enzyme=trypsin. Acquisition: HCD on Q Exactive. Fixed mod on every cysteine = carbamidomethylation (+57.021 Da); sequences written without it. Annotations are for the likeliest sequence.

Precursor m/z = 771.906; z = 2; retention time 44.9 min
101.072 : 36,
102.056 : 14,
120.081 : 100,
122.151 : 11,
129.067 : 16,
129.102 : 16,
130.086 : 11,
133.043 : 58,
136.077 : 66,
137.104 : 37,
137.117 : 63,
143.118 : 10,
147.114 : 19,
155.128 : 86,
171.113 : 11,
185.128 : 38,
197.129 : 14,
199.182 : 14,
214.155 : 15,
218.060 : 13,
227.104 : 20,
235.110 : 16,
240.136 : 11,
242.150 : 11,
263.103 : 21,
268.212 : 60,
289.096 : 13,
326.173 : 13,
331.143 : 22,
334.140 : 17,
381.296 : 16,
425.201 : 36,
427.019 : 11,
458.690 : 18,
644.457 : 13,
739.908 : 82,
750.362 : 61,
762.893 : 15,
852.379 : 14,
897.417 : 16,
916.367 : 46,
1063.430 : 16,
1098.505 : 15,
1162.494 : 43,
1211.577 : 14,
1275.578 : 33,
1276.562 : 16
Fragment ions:
ion	m/z
y1 +K[+8.0142]	155.128
y2 +I	268.212
y3 +L	381.296
b7	916.367
b7++	458.690
b8 +F	1063.430
b9 +V	1162.494
b10 +L	1275.578
y1-H2O	137.117
b9-CH4SO	1098.505
prec-H2O++	762.893
imm(E)	102.056
imm(F)	120.081
Putative IDs:
  R[+10.0083]TEM[+15.9949]ENEFVLIK[+8.0142], 60%